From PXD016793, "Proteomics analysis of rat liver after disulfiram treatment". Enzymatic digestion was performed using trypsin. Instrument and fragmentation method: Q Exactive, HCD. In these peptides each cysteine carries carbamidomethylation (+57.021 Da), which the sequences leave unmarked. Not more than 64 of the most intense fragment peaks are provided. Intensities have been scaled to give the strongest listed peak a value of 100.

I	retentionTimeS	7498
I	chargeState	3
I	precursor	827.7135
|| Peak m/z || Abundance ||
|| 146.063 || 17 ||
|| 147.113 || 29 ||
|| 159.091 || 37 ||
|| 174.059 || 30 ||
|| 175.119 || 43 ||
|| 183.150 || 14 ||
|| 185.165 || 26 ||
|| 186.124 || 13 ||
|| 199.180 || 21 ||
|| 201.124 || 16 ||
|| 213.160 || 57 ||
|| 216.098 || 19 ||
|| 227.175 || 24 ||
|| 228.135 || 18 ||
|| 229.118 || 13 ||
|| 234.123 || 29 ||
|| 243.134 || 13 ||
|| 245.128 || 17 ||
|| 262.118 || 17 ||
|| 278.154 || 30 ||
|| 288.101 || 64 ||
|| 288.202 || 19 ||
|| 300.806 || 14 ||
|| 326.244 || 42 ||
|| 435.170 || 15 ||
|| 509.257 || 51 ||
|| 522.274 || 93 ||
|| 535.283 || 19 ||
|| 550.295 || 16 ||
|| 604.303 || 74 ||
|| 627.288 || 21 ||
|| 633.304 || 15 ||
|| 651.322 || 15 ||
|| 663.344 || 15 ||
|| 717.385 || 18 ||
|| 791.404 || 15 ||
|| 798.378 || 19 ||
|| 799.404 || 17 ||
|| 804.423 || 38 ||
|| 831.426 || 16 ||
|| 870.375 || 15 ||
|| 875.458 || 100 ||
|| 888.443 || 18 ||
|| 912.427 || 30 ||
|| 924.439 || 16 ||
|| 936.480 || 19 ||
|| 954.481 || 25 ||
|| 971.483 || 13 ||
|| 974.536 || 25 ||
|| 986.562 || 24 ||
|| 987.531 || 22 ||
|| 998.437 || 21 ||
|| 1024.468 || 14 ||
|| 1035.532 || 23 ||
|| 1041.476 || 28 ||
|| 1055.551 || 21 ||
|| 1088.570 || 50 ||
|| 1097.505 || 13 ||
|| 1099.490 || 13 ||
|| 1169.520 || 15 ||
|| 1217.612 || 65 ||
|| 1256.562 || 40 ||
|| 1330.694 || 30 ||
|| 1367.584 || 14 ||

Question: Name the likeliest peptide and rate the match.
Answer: [Acetyl]-MNFSGKYQVQSQENFEPFMK - almost certain, 99%

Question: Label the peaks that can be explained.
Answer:
146.063,a1
147.113,y1
174.059,b1
278.154,y2
288.101,b2
435.170,b3
522.274,y4
633.304,y5-H2O
651.322,y5
798.378,y6
870.375,b7
912.427,y7
998.437,b8
1041.476,y8
1097.505,b9
1169.520,y9
1256.562,y10
1367.584,y11-NH3